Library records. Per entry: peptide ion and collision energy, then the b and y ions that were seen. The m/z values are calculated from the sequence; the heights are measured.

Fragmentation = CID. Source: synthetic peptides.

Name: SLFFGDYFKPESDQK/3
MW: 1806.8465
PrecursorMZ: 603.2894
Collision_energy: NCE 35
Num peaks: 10
201.123 40 b2
275.171 10 y2
303.640 20 y5^2
348.192 40 b3
495.260 20 b4
657.304 130 y11^2
703.326 20 y6
730.838 240 y12^2
767.348 20 b13^2
804.372 999 y13^2

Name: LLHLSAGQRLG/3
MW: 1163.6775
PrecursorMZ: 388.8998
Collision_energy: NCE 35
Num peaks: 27
173.116 466 y3^2
189.123 366 y2
227.175 200 b2
237.145 133 y4^2
239.163 33 b4^2
265.656 566 y5^2
282.679 233 b5^2
301.174 333 y6^2
318.197 400 b6^2
344.690 166 y7^2
345.224 566 y3
346.708 233 b7^2
364.234 733 b3
401.233 67 y8^2
410.737 100 b8^2
469.762 466 y9^2
473.283 699 y4
477.318 166 b4
488.788 500 b9^2
526.304 766 y10^2
530.305 999 y5
545.330 266 b10^2
564.350 233 b5
601.342 233 y6
635.388 300 b6
688.374 33 y7
692.409 67 b7

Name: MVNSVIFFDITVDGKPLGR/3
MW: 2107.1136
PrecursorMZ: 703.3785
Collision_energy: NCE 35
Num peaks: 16
231.116 20 b2
345.224 20 y3
432.191 20 b4
442.277 20 y4
528.314 10 y10^2
531.260 70 b5
585.828 20 y11^2
627.394 40 y6
644.344 20 b6
659.362 90 y12^2
732.896 220 y13^2
789.438 999 y14^2
838.972 130 y15^2
882.488 120 y16^2
939.510 719 y17^2
989.044 70 y18^2

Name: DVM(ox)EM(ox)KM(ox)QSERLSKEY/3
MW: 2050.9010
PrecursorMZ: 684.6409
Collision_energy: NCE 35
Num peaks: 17
398.222 83 y6^2
526.251 83 y4
564.722 166 b9^2
570.288 250 y9^2
638.216 83 b5
639.335 83 y5
643.806 250 y10^2
707.853 166 y11^2
763.836 166 b12^2
766.311 83 b6
781.371 250 y12^2
807.352 500 b13^2
845.892 333 y13^2
871.400 999 b14^2
913.346 83 b7
919.410 333 y14^2
935.921 250 b15^2

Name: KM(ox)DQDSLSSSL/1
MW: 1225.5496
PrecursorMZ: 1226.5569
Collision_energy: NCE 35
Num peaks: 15
391.165 70 b3
393.198 10 y4
506.282 150 y5
519.223 60 b4
593.314 70 y6
634.250 849 b5
708.341 40 y7
721.282 170 b6
834.366 999 b7
836.400 709 y8
921.398 599 b8
951.427 150 y9
1008.430 709 b9
1095.462 849 b10
1098.462 310 y10